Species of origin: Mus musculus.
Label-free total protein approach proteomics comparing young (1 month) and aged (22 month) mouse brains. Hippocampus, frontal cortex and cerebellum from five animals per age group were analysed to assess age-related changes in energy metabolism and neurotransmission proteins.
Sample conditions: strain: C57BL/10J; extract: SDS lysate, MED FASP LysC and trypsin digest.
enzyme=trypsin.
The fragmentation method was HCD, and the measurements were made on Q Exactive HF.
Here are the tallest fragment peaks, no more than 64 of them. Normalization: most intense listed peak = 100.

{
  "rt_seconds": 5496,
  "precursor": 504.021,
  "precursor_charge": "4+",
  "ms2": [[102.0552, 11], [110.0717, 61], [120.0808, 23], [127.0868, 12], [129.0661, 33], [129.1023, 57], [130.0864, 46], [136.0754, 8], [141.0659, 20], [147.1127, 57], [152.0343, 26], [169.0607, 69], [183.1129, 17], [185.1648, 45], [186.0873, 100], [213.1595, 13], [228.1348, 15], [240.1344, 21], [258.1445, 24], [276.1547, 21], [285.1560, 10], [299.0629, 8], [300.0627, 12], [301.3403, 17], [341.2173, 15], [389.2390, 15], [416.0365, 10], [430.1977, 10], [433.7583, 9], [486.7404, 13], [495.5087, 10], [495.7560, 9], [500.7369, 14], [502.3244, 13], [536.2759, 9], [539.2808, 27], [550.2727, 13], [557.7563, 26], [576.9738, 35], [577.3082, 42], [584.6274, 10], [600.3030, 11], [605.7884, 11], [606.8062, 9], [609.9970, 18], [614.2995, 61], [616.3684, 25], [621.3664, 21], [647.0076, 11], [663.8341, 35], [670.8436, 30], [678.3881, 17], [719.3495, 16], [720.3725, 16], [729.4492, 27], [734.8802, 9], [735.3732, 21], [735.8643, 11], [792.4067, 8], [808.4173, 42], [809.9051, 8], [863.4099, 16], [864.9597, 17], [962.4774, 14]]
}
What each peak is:
147.1127  y1
276.1547  y2
389.2390  y3
502.3244  y4
616.3684  y5
729.4492  y6
433.7583  y7++
734.8802  y12++
808.4173  y13++
539.2808  y13+++
864.9597  y14++
576.9738  y14+++
609.9970  y15+++
186.0873  b2
285.1560  b3
129.1023  y1-H2O
130.0864  y1-NH3
258.1445  y2-H2O
169.0607  b2-NH3
185.1648  internal VL-CO
213.1595  internal VL
228.1348  internal QV
341.2173  internal QVL
102.0552  imm. E
110.0717  imm. H
120.0808  imm. F
577.3082  y14+++ isotope
Potential peptides: {"GQVLFDRVCEHLNLLEK": "firm"}
PTMs: none
Calculated monoisotopic mass: 2012.0513 Da
Backbone bonds with an ion: 11 of 16
Organism: Mus musculus
Observed mass: 2012.055 Da
Order not shown by the fragments: G1-Q2, D6-E10